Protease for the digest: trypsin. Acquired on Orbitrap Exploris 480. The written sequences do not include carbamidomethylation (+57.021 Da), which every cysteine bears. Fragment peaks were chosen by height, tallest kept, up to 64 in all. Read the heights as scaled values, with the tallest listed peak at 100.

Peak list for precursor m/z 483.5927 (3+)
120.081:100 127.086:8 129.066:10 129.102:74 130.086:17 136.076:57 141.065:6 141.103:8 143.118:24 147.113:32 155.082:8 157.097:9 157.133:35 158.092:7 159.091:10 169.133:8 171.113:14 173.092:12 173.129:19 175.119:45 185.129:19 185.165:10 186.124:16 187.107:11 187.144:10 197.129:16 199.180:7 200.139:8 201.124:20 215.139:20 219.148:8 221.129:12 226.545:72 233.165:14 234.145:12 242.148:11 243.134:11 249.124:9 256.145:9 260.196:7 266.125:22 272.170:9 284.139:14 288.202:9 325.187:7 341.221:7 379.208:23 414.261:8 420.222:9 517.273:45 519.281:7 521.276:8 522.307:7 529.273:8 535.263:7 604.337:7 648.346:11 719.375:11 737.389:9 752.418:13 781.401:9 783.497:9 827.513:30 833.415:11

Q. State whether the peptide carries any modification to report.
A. No, none to report.

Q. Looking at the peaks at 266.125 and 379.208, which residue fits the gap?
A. Gap: 113.083 | Match: leucine or isoleucine (L/I) | Residue mass: 113.084

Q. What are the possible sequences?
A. AGHIPTAANVPWSK (prob. 99%)

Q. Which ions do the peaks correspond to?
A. 129.07 b2 | 129.10 y1-H2O | 130.09 y1-NH3 | 147.11 y1 | 159.09 Imm-W | 234.15 y2 | 266.13 b3 | 379.21 b4 | 420.22 y3 | 517.27 y4 | 648.35 b7 | 719.38 b8 | 833.42 b9

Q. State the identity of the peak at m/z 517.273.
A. m/z 517.273 represents y4, namely the last 4 residues (PWSK), charge 1+.

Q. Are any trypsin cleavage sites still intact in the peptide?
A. Zero missed sites.

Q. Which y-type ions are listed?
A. y1, y2, y3 and y4.